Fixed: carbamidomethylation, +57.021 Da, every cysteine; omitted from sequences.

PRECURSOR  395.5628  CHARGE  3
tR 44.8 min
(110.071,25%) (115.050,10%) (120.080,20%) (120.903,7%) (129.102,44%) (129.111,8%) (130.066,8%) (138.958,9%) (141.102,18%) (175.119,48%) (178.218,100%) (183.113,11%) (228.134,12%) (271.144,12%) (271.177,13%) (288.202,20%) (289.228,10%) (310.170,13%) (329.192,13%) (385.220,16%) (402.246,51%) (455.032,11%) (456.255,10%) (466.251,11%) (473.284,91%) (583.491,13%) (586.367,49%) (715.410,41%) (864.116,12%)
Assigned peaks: 175.119 [y1 +R]; 288.202 [y2 +I]; 402.246 [y3 +N]; 473.284 [y4 +A]; 586.367 [y5 +L]; 715.410 [y6 +E]; 228.134 [b2 +IN]; 271.177 [y2-NH3]; 385.220 [y3-NH3]; 456.255 [y4-NH3]
Interpretation: INK[GG]ELANIR 0.99
Precursor error: -0.6 ppm | Explained intensity: 50% | Bond coverage: 7 of 8 | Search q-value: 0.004 | Residues the ladder does not order: I1-N2

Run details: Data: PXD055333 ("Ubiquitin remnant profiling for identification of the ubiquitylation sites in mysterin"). Sample origin: Homo sapiens. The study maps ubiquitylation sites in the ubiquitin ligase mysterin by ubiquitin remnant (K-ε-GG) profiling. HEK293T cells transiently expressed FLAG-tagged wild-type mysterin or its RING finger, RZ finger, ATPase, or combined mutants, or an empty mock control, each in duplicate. Proteolytic enzyme: trypsin. How were the spectra acquired? On Orbitrap Fusion Lumos, using HCD.